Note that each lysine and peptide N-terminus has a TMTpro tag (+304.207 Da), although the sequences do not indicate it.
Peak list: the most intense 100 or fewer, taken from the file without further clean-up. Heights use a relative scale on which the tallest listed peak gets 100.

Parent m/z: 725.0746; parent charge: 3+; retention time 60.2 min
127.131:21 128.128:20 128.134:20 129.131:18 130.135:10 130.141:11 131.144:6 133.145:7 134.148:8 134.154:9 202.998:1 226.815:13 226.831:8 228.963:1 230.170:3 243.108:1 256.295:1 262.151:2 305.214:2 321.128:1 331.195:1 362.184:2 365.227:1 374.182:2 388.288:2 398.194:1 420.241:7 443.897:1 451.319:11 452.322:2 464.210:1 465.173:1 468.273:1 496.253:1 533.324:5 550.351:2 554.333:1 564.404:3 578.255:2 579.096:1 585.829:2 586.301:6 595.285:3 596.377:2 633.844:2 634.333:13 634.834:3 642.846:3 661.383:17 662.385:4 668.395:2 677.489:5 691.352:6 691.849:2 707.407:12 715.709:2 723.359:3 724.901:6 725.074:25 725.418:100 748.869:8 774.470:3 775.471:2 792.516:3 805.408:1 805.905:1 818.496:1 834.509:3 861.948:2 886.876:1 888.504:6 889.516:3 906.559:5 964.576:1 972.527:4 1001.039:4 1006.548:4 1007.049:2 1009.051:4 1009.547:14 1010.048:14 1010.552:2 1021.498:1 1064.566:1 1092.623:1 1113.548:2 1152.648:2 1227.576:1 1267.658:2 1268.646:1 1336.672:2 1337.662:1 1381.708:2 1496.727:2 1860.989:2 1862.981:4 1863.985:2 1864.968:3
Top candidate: YSLRQEAN(deam)NDILK (confidence 0.98)
Mods: deamidation on N8 | Elemental formula: C83[13C]14H159N21[15N]4O30 | Monoisotopic mass: 2172.2036 Da | Error: -0.7 ppm | Explained intensity: 42% | Bonds covered: 8 of 12 | Measured neutral mass: 2172.202 Da | Residues the ladder does not order: S2-L3, R4-E6, A7-N8
Identified fragments: y1 (451.319), y2 (564.404), y3 (677.489), y4 (792.516), y5 (906.559), y7 (1092.623), b1 (468.273), b3 (668.395), b8 (1267.658), b8++ (634.333), b9 (1381.708), b9++ (691.352), b10 (1496.727), b10++ (748.869), b11++ (805.408), b12++ (861.948), b6-NH3 (1064.566), precursor+++ (725.074), intact tag (305.214), tag reporter (127.131), tag reporter (128.128), tag reporter (128.134), tag reporter (129.131), tag reporter (130.135), tag reporter (130.141), tag reporter (131.144), tag reporter (133.145), tag reporter (134.148), tag reporter (134.154), y1 13C (452.322), b8++ 13C (634.834), b9++ 13C (691.849), b11++ 13C (805.905)

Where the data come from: Proteins were digested with trypsin. The instrument used was Orbitrap Fusion Lumos.